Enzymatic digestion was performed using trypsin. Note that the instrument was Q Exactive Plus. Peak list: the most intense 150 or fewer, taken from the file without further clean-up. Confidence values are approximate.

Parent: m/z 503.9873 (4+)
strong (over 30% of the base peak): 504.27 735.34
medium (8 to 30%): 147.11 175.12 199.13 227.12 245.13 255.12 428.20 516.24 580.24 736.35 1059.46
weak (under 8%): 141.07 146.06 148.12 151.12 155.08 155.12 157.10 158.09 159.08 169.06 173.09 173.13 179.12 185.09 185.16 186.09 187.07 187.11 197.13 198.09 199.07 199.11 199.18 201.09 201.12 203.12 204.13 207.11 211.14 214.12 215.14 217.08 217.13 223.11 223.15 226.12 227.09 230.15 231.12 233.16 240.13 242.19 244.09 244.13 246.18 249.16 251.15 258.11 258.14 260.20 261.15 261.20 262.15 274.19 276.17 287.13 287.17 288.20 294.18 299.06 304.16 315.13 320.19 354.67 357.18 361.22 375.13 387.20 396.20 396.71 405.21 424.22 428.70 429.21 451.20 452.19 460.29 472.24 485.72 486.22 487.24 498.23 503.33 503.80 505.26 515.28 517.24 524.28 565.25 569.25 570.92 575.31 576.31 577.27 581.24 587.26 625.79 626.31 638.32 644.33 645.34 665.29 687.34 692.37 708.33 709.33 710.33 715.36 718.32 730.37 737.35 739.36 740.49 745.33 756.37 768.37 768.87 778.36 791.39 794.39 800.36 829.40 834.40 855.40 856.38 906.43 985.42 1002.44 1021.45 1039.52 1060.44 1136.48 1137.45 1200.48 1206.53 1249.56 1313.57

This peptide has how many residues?
18 residues.

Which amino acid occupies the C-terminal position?
R = arginine.

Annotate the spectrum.
y(4) 580.24, y(1) 175.12, y(4)-64 516.24, y(6)^2 428.20, int GGA 186.09, y(5) 708.33, y(5)-64 644.33, b(2) 157.10, y(5)^2 354.67, y(3)-64 387.20, y(4) 13C 581.24, y(6)-64^2 396.20, y(3) 451.20, y(9)-64 1136.48, y(6)^2 13C 428.70, y(14)-17^2 856.38, y(2)-17 287.13, y(9) 1200.48, y(13)-64^2 768.37, b(3) 214.12, y(7)^2 485.72, int GAE 258.11, y(5) 13C 709.33, y(6) 855.40, y(6)-64^2 13C 396.71, y(5) 13C2 710.33, y(5)-64 13C 645.34, y(2) 304.16, y(7)^2 13C 486.22, y(8)-64 1021.45, y(13)^2 800.36, y(4)-64 13C 517.24, y(10) 1313.57, int GGAE 315.13, y(13)-64^2 13C 768.87, y(7)-64 906.43, int KLDD 472.24, int FKE 405.21, y(6)^2 13C2 429.21, int GTK 287.17, y(1)-17 158.09

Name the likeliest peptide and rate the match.
VGGAEGTKLDDDFKEM(ox)ER
Confidence: very high